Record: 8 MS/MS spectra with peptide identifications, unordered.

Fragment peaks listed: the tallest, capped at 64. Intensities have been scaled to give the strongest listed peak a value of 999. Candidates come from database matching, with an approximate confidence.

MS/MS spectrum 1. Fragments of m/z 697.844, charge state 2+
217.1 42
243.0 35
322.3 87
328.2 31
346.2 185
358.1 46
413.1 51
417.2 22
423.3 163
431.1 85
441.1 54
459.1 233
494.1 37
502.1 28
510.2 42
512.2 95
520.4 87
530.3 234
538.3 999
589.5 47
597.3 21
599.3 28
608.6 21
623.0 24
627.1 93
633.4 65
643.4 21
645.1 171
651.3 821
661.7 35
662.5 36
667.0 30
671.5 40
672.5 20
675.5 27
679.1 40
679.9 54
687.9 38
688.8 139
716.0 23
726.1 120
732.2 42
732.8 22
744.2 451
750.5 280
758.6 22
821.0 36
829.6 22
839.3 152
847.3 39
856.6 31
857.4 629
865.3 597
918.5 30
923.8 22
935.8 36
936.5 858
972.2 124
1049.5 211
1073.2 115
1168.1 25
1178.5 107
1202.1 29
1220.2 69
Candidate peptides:
  TDEIADVLDTFR - 0.99
PTMs: none
Chemical formula: C60H95N15O23
Species: Oryza sativa
Precursor neutral mass: 1393.673 Da
Annotated peaks:
217.1 42 b2
243.0 35 ?
322.3 87 y2
328.2 31 b3-18
346.2 185 b3
358.1 46 ?
413.1 51 ?
417.2 22 ?
423.3 163 y3
431.1 85 a4
441.1 54 b4-18
459.1 233 b4
494.1 37 ?
502.1 28 a5
510.2 42 ?
512.2 95 b5-18
520.4 87 ?
530.3 234 b5
538.3 999 y4
589.5 47 ?
597.3 21 ?
599.3 28 ?
608.6 21 ?
623.0 24 ?
627.1 93 b6-18
633.4 65 y5-18
643.4 21 ?
645.1 171 b6
651.3 821 y5
661.7 35 ?
662.5 36 ?
667.0 30 ?
671.5 40 ?
672.5 20 ?
675.5 27 ?
679.1 40 ?
679.9 54 ?
687.9 38 ?
688.8 139 p-18(2+)
716.0 23 ?
726.1 120 b7-18
732.2 42 ?
732.8 22 ?
744.2 451 b7
750.5 280 y6
758.6 22 ?
821.0 36 ?
829.6 22 ?
839.3 152 b8-18
847.3 39 y7-18
856.6 31 ?
857.4 629 b8
865.3 597 y7
918.5 30 y8-18
923.8 22 ?
935.8 36 ?
936.5 858 y8
972.2 124 b9
1049.5 211 y9
1073.2 115 ?
1168.1 25 ?
1178.5 107 y10
1202.1 29 ?
1220.2 69 ?

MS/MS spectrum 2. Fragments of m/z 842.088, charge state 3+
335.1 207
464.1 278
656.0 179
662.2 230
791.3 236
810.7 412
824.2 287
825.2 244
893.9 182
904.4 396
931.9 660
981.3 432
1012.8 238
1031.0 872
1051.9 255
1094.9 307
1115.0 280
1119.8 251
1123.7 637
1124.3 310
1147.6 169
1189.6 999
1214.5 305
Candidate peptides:
  EGVITITDGNTLYNELEVVEGMK - 0.90
PTMs: none
Chemical formula: C109H178N26O40S
Species: Oryza sativa
Precursor neutral mass: 2523.242 Da
Annotated peaks:
335.1 207 y3
464.1 278 y4
656.0 179 y11(2+)
662.2 230 y6
791.3 236 y7
810.7 412 b15(2+)
824.2 287 ?
825.2 244 ?
893.9 182 ?
904.4 396 y8
931.9 660 b17(2+)
981.3 432 b18(2+)
1012.8 238 y18(2+)
1031.0 872 b19(2+)
1051.9 255 ?
1094.9 307 ?
1115.0 280 b21-18(2+)
1119.8 251 y20(2+)
1123.7 637 ?
1124.3 310 b21(2+)
1147.6 169 y10
1189.6 999 b22(2+)
1214.5 305 b12

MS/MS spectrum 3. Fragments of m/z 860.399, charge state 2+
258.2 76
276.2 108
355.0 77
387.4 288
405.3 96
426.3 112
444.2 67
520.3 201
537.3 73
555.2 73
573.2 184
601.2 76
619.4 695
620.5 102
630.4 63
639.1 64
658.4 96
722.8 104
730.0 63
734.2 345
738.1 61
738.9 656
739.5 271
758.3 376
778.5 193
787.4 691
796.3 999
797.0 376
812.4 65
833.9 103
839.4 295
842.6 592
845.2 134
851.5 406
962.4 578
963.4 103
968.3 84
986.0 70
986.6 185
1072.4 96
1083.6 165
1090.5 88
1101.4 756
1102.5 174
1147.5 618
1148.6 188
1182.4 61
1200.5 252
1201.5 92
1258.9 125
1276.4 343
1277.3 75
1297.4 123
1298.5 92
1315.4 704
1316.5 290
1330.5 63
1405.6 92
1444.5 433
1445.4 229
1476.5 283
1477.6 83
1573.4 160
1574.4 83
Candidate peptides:
  KDAEEGKVEDVDEEK - 0.99
PTMs: none
Chemical formula: C70H114N18O32
Precursor neutral mass: 1718.783 Da
Annotated peaks:
258.2 76 y2-18
276.2 108 y2
355.0 77 ?
387.4 288 ?
405.3 96 y3
426.3 112 b4-18
444.2 67 b4
520.3 201 y4
537.3 73 ?
555.2 73 b5-18
573.2 184 b5
601.2 76 y5-18
619.4 695 y5
620.5 102 y5 13C
630.4 63 ?
639.1 64 y11(2+)
658.4 96 b12(2+)
722.8 104 b13(2+)
730.0 63 y13-18(2+)
734.2 345 y6
738.1 61 ?
738.9 656 y13(2+)
739.5 271 ?
758.3 376 b7
778.5 193 ?
787.4 691 b14(2+) or y14-18(2+)
796.3 999 y14(2+)
797.0 376 ?
812.4 65 ?
833.9 103 ?
839.4 295 b8-18
842.6 592 ?
845.2 134 y7-18
851.5 406 p-18(2+)
962.4 578 y8
963.4 103 y8 13C
968.3 84 b9-18
986.0 70 ?
986.6 185 b9
1072.4 96 y9-18
1083.6 165 b10-18
1090.5 88 y9
1101.4 756 b10
1102.5 174 b10 13C
1147.5 618 y10
1148.6 188 y10 13C
1182.4 61 b11-18
1200.5 252 b11
1201.5 92 b11 13C
1258.9 125 ?
1276.4 343 y11
1277.3 75 y11 13C
1297.4 123 ?
1298.5 92 ?
1315.4 704 b12
1316.5 290 b12 13C
1330.5 63 ?
1405.6 92 y12
1444.5 433 b13
1445.4 229 b13 13C
1476.5 283 y13
1477.6 83 y13 13C
1573.4 160 b14
1574.4 83 b14 13C

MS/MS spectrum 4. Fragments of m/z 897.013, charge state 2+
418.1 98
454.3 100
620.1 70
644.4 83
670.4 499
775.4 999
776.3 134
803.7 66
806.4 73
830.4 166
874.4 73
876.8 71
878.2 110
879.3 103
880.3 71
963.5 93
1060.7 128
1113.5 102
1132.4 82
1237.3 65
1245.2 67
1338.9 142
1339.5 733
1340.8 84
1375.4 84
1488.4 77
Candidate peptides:
  GGEPLPEGLLWLLLTGK - 0.90
PTMs: none
Chemical formula: C85H137N19O23
Precursor neutral mass: 1792.011 Da
Annotated peaks:
418.1 98 y4
454.3 100 b5
620.1 70 ?
644.4 83 y6
670.4 499 y12(2+)
775.4 999 y14(2+)
776.3 134 ?
803.7 66 ?
806.4 73 ?
830.4 166 y7
874.4 73 ?
876.8 71 ?
878.2 110 ?
879.3 103 ?
880.3 71 ?
963.5 93 b10
1060.7 128 ?
1113.5 102 y10
1132.4 82 ?
1237.3 65 ?
1245.2 67 ?
1338.9 142 ?
1339.5 733 y12
1340.8 84 ?
1375.4 84 b13
1488.4 77 ?

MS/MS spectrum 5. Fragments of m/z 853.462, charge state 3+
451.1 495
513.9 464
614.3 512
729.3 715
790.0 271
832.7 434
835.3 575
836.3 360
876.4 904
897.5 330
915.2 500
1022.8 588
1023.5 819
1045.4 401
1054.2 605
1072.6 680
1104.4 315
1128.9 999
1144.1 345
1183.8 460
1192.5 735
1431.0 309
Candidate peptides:
  STIIVPVAGVAWFLDLFDYYIR - 0.90
PTMs: none
Chemical formula: C126H184N26O31
Precursor neutral mass: 2557.364 Da
Annotated peaks:
451.1 495 y3
513.9 464 ?
614.3 512 y4
729.3 715 y5
790.0 271 ?
832.7 434 ?
835.3 575 ?
836.3 360 ?
876.4 904 y6
897.5 330 ?
915.2 500 b17(2+)
1022.8 588 ?
1023.5 819 y17(2+)
1045.4 401 b19-18(2+)
1054.2 605 b19(2+)
1072.6 680 y18(2+)
1104.4 315 y8
1128.9 999 y19(2+)
1144.1 345 ?
1183.8 460 b21-18(2+)
1192.5 735 b21(2+)
1431.0 309 ?

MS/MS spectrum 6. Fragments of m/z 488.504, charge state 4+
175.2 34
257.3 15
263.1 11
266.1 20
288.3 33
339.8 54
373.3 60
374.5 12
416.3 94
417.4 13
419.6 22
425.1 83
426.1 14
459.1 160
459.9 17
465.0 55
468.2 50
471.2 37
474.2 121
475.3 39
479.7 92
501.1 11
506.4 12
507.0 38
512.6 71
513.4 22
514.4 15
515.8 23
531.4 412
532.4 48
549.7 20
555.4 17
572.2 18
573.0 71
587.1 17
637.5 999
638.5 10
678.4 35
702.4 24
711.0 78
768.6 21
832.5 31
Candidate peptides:
  GLHSSLNHLANEFDQIR - 0.90
PTMs: none
Chemical formula: C84H131N27O27
Species: Oryza sativa
Precursor neutral mass: 1949.987 Da
Annotated peaks:
175.2 34 y1
257.3 15 ?
263.1 11 ?
266.1 20 ?
288.3 33 y2
339.8 54 y5(2+)
373.3 60 ?
374.5 12 ?
416.3 94 y3
417.4 13 y3 13C
419.6 22 ?
425.1 83 ?
426.1 14 ?
459.1 160 ?
459.9 17 ?
465.0 55 ?
468.2 50 ?
471.2 37 ?
474.2 121 b13(3+)
475.3 39 ?
479.7 92 ?
501.1 11 ?
506.4 12 ?
507.0 38 ?
512.6 71 ?
513.4 22 ?
514.4 15 ?
515.8 23 b10(2+)
531.4 412 y4
532.4 48 y4 13C
549.7 20 ?
555.4 17 ?
572.2 18 ?
573.0 71 b11(2+)
587.1 17 ?
637.5 999 b12(2+)
638.5 10 ?
678.4 35 y5
702.4 24 ?
711.0 78 b13(2+)
768.6 21 b14(2+)
832.5 31 b15(2+)

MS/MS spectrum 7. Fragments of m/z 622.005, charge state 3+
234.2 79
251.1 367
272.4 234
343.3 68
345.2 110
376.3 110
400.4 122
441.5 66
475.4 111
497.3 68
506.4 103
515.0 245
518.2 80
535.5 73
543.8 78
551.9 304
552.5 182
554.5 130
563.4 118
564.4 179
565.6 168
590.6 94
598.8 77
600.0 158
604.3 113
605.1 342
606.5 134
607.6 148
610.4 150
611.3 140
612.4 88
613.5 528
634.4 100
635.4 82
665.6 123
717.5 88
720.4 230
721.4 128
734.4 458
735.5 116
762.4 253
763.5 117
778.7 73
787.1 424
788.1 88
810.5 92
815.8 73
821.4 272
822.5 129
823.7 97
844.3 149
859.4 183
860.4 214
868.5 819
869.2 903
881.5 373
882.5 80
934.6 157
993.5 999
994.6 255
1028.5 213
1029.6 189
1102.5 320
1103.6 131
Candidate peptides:
  KYNEVKPALTNMVSAAK - 0.99
PTMs: none
Chemical formula: C82H138N22O25S
Precursor neutral mass: 1862.993 Da
Annotated peaks:
234.2 79 ?
251.1 367 ?
272.4 234 ?
343.3 68 ?
345.2 110 ?
376.3 110 y4
400.4 122 ?
441.5 66 ?
475.4 111 ?
497.3 68 ?
506.4 103 ?
515.0 245 ?
518.2 80 b4-17
535.5 73 ?
543.8 78 ?
551.9 304 y11(2+)
552.5 182 ?
554.5 130 ?
563.4 118 ?
564.4 179 ?
565.6 168 ?
590.6 94 ?
598.8 77 ?
600.0 158 ?
604.3 113 ?
605.1 342 ?
606.5 134 ?
607.6 148 ?
610.4 150 ?
611.3 140 ?
612.4 88 ?
613.5 528 ?
634.4 100 b5
635.4 82 ?
665.6 123 y13(2+)
717.5 88 ?
720.4 230 y7
721.4 128 y7 13C
734.4 458 a6
735.5 116 ?
762.4 253 b6
763.5 117 b6 13C
778.7 73 ?
787.1 424 y15(2+)
788.1 88 ?
810.5 92 ?
815.8 73 ?
821.4 272 y8
822.5 129 y8 13C
823.7 97 ?
844.3 149 ?
859.4 183 b7 or b16(2+)
860.4 214 ?
868.5 819 y16(2+)
869.2 903 ?
881.5 373 ?
882.5 80 ?
934.6 157 y9
993.5 999 ?
994.6 255 ?
1028.5 213 ?
1029.6 189 ?
1102.5 320 y11
1103.6 131 y11 13C

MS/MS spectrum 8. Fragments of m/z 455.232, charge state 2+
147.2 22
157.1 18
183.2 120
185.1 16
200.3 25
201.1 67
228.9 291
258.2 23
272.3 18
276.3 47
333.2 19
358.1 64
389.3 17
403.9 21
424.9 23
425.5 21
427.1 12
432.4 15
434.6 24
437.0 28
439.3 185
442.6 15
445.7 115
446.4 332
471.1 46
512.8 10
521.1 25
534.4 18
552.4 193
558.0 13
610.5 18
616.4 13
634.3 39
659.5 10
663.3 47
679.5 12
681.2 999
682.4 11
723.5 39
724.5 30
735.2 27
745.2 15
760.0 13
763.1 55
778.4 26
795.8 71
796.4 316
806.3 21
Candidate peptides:
  LDELYEK - 0.99
PTMs: none
Chemical formula: C41H64N8O15
Precursor neutral mass: 908.449 Da
Annotated peaks:
147.2 22 y1
157.1 18 ?
183.2 120 ?
185.1 16 ?
200.3 25 ?
201.1 67 a2
228.9 291 b2
258.2 23 y2-18
272.3 18 ?
276.3 47 y2
333.2 19 ?
358.1 64 b3
389.3 17 ?
403.9 21 ?
424.9 23 ?
425.5 21 ?
427.1 12 ?
432.4 15 ?
434.6 24 ?
437.0 28 ?
439.3 185 y3
442.6 15 ?
445.7 115 ?
446.4 332 p-18(2+)
471.1 46 b4
512.8 10 ?
521.1 25 ?
534.4 18 ?
552.4 193 y4
558.0 13 ?
610.5 18 ?
616.4 13 ?
634.3 39 b5
659.5 10 ?
663.3 47 y5-18
679.5 12 ?
681.2 999 y5
682.4 11 ?
723.5 39 ?
724.5 30 ?
735.2 27 ?
745.2 15 ?
760.0 13 ?
763.1 55 ?
778.4 26 y6-18
795.8 71 ?
796.4 316 y6
806.3 21 ?

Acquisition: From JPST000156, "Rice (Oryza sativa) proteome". In terms of species, the sample is from Oryza sativa. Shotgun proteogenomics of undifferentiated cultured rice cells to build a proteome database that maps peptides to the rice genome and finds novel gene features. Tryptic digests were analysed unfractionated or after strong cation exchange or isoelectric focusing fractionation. For digestion, trypsin was used. The peptides were measured on LTQ Orbitrap. Fragments were measured at unit resolution, so match them within 0.5 m/z.